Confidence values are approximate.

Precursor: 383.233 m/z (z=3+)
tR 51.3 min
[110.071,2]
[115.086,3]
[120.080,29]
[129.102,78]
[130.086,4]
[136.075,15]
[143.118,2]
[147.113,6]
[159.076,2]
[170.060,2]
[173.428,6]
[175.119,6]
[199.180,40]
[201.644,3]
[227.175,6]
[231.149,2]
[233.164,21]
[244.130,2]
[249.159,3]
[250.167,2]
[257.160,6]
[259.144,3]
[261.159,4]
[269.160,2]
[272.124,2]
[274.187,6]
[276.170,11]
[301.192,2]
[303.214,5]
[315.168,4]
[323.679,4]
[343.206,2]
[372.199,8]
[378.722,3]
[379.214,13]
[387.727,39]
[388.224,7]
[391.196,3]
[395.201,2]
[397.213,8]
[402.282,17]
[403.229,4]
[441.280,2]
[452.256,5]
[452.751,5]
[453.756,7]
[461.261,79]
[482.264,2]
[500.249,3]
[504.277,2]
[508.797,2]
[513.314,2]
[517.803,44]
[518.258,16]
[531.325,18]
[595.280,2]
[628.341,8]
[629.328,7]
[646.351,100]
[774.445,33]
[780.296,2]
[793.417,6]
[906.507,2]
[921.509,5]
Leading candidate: LLFKDEVRK
Probability: 99%
Modified residues: none
Theoretical neutral mass: 1146.6761 Da
Matched intensity: 82%
Neutral mass: 1146.677 Da
Order taken from the database: none
Fragment assignments:
F immonium 120.080
y(1)-18 129.102
y(1)-17 130.086
y(1) 147.113
a(2) 199.180
y(3)(2+) 201.644
b(2) 227.175
int(LF-28) 233.164
int(KD) 244.130
y(4)-18(2+) 257.160
int(LF) 261.159
int(FK) 276.170
y(2) 303.214
y(5)-17(2+) 315.168
y(5)(2+) 323.679
y(6)-18(2+) 378.722
y(6)-17(2+) 379.214
y(6)(2+) 387.727
int(FKD) 391.196
y(3) 402.282
y(7)-18(2+) 452.256
y(7)-17(2+) 452.751
y(7)(2+) 461.261
int(DEVR) 500.249
int(LFKD) 504.277
y(8)-18(2+) 508.797
y(4)-18 513.314
y(8)(2+) 517.803
y(4) 531.325
y(5)-18 628.341
y(5)-17 629.328
y(5) 646.351
y(6) 774.445
y(7) 921.509

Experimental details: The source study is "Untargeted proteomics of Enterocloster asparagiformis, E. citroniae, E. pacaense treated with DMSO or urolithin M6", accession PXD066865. Digestion enzyme: trypsin. Instrument of acquisition: Orbitrap Fusion.